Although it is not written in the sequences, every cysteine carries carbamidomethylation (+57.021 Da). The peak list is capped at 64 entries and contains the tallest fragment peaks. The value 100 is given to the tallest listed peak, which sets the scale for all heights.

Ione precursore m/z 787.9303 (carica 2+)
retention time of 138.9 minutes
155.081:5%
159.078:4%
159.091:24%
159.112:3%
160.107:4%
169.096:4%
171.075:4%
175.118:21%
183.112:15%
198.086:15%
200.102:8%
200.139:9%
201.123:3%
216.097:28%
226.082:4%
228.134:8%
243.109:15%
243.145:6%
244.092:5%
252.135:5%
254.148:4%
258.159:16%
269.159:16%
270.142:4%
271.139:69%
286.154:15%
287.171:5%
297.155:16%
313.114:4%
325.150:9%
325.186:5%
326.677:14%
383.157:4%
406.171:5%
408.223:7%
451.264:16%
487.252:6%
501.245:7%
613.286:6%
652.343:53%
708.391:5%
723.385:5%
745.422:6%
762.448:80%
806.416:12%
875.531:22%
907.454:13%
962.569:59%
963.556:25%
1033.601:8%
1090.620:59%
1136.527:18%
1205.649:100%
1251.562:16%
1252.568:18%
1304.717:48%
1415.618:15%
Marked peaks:
| m/z | ion |
|---|---|
| 175.118 | y1 |
| 451.264 | y3 |
| 762.448 | y6 |
| 875.531 | y7 |
| 962.569 | y8 |
| 1033.601 | y9 |
| 1090.620 | y10 |
| 1205.649 | y11 |
| 1304.717 | y12 |
| 271.139 | b3 |
| 613.286 | b7 |
| 745.422 | y6-NH3 |
| 243.145 | a3 |
| 183.112 | int(SL-H2O) |
| 198.086 | int(GAS-H2O) |
| 200.102 | int(AQ) |
| 200.139 | int(QV-CO) |
| 201.123 | int(SL) |
| 216.097 | int(GAS) |
| 228.134 | int(QV) |
| 244.092 | int(DGA) |
Call: AAQVDGASLPTIYLR
Chance of being right: 0.99
Close rivals: nothing close
Elemental formula: C70H115N19O22; Calculated mass: 1573.8464 Da; Error: -0.2 ppm; Backbone bonds with an ion: 9 of 14; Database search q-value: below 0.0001; Residues the ladder does not order: A1-Q3, P10-I12, Y13-L14

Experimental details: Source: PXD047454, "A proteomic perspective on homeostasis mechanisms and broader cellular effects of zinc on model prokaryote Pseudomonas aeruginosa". Taxonomy: Pseudomonas aeruginosa PAO1. The peptides result from digestion with trypsin. What were the spectra measured on? Q Exactive.